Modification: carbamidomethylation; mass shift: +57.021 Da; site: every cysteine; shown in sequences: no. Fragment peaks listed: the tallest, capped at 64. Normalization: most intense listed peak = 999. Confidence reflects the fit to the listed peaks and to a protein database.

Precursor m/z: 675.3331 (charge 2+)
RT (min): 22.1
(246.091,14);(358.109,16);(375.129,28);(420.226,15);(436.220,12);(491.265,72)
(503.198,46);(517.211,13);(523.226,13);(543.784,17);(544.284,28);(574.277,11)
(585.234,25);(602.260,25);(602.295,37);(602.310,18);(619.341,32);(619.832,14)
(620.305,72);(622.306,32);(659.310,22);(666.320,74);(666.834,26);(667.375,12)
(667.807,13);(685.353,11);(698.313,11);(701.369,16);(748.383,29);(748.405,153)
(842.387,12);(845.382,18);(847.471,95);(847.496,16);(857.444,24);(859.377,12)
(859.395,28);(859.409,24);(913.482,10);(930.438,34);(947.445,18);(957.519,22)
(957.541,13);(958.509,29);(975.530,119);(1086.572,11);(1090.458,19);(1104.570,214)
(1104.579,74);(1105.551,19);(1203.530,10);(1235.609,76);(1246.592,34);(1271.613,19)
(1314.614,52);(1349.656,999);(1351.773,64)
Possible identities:
1. NMEQVKEACIK: high
Modifications: only the fixed ones; Molecular formula: C55H96N16O19S2; Matched intensity: 77%; Cleavages seen: 10 of 10; Source protein: DUF47 domain-containing protein (D1631_14760, A0A3M7LBC6); Species: Chryseobacterium nematophagum; Observed mass: 1348.652 Da; Order taken from the database: none
Ions assigned:
mz,ion
420.226,y(3)
491.265,y(4)
620.305,y(5)
748.405,y(6)
847.471,y(7)
975.530,y(8)
1104.570,y(9)
1235.609,y(10)
246.091,b(2)
375.129,b(3)
503.198,b(4)
602.260,b(5)
859.395,b(7)
930.438,b(8)
1090.458,b(9)
1203.530,b(10)
602.295,y(5)-H2O
957.519,y(8)-H2O
958.509,y(8)-NH3
1086.572,y(9)-H2O
543.784,y(9)-H2O^2
544.284,y(9)-NH3^2
358.109,b(3)-NH3
585.234,b(5)-NH3
842.387,b(7)-NH3
666.320,precursor-H2O^2
1349.656,precursor

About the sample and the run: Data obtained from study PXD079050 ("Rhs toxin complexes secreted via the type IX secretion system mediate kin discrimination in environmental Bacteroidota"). Material from Chryseobacterium nematophagum was analysed. Conditions of this sample: material: culture supernatant (secreted proteins); time: overnight culture; extract: TCA precipitation. Protease for the digest: trypsin. The spectra were recorded on timsTOF HT.